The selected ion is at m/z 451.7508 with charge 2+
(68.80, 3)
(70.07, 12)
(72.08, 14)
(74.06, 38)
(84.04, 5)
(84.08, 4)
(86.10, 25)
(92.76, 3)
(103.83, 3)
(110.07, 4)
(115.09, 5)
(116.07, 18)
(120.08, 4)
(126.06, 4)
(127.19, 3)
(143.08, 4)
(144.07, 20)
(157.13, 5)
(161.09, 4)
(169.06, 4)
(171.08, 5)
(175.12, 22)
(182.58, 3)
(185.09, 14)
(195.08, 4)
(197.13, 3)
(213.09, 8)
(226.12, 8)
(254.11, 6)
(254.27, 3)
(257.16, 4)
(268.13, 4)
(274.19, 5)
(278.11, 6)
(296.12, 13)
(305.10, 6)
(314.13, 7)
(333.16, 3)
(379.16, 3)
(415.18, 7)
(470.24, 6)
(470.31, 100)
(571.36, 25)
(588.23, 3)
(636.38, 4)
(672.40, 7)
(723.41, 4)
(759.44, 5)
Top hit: [+42.0106]-TSTTPVVR, probability 99%
PTMs: acetylation on the N-terminus | Calculated mass: 901.4869 Da | Share of listed intensity explained: 62% | Bond coverage: 6 of 7 | Residues the ladder does not order: P5-V6
Annotation: imm. P 70.07; imm. V 72.08; imm. T 74.06; a1 116.07; b1 144.07; y1 175.12; internal PV 197.13; b2-H2O 213.09; y2-NH3 257.16; y2 274.19; b3-H2O 314.13; b4-H2O 415.18; y4 470.31; y5 571.36; y6 672.40; y7 759.44

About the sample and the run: Sample source (organism): Sordaria macrospora. The study compares the proteomes of wild-type Sordaria macrospora sexual spores (ascospores) and vegetative mycelium to understand spore stress resistance. Three biological replicates per stage were analysed by label-free quantitative LC-MS after gel fractionation of each sample. The sample: genotype: wild type; medium: SWG medium. Digestion was done with trypsin. The instrument in this experiment was Q Exactive HF; ions were fragmented by HCD.